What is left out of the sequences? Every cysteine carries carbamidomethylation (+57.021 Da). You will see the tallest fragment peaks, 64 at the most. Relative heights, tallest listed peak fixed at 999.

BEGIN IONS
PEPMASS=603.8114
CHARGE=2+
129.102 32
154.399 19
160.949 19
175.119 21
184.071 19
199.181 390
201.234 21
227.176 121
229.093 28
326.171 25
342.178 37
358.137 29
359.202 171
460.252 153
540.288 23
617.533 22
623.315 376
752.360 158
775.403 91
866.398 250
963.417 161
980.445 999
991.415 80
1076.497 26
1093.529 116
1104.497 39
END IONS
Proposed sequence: IINNEYTPSR (0.99)
Calculated mass: 1205.6041 Da
Error: +3.5 ppm
Matched intensity: 89%
Bonds covered: 8 of 9
Protein: Zinc finger CCCH domain-containing protein 14 (LOC113495671, A0A7E5VPS4)
Position in protein: 566-575
Organism: Trichoplusia ni
Matched peaks: 175.12: y1; 199.18: a2; 227.18: b2; 229.09: NN internal; 342.18: y3-NH3; 358.14: NNE internal; 359.20: y3; 460.25: y4; 623.32: y5; 752.36: y6; 866.40: y7; 963.42: y8-NH3; 980.45: y8; 1076.50: y9-NH3; 1093.53: y9

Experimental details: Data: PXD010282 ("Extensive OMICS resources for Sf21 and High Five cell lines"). Organisms in this study: Spodoptera frugiperda and Trichoplusia ni. Experimental condition: strain: High Five; material: cells; extract: tryptic peptides, high pH reversed-phase prefractionated; method: MaxQuant Andromeda peak list, HCD FTMS. Digest: trypsin. Processing: isotope clusters collapsed and converted to charge 1; other peaks left as measured.